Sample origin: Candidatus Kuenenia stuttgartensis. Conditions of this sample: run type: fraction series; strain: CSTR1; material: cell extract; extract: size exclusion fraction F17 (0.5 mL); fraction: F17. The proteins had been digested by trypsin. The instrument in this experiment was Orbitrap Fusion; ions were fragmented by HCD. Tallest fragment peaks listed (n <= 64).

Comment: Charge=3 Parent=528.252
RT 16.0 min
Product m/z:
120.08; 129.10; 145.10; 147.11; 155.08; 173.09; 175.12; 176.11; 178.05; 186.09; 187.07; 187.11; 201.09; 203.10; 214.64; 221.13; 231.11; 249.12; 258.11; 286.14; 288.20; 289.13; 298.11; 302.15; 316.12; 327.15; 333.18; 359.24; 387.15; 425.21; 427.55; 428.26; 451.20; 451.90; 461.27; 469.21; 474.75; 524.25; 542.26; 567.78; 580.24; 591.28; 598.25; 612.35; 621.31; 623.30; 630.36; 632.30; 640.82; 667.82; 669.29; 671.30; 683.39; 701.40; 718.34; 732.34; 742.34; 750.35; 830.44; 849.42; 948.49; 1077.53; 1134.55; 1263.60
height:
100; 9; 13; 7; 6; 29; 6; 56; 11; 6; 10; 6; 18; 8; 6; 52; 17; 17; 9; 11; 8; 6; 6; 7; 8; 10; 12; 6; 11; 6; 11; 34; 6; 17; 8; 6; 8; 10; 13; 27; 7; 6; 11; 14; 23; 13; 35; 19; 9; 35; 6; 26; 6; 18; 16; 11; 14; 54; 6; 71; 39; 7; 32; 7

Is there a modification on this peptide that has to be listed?
Affirmative: carbamidomethylation on C10.

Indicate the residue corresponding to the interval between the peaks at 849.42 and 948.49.
The step is 99.07; valine (V) has residue mass 99.07 and matches it.

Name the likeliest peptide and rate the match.
FTAEGEVVEC[Carbamidomethyl]KGEK
Est. probability: 99%

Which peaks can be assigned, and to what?
Imm-F 120.08 | y1-H2O 129.10 | TA-CO internal 145.10 | y1 147.11 | TA-H2O internal 155.08 | TA internal 173.09 | EG internal 187.07 | AE internal 201.09 | a2 221.13 | b2-H2O 231.11 | b2 249.12 | AEG internal 258.11 | GEV internal 286.14 | C[Carbamidomethyl]K internal 289.13 | EGE-H2O internal 298.11 | b3-H2O 302.15 | EGE internal 316.12 | y3 333.18 | AEGE internal 387.15 | y7++ 425.21 | y4 461.27 | y8++ 474.75 | y10++ 567.78 | y5 621.31 | y11-H2O++ 623.30 | y11++ 632.30 | y12++ 667.82 | y13++ 718.34 | y6-H2O 732.34 | y6 750.35 | y7 849.42 | y8 948.49 | y9 1077.53 | y10 1134.55 | y11 1263.60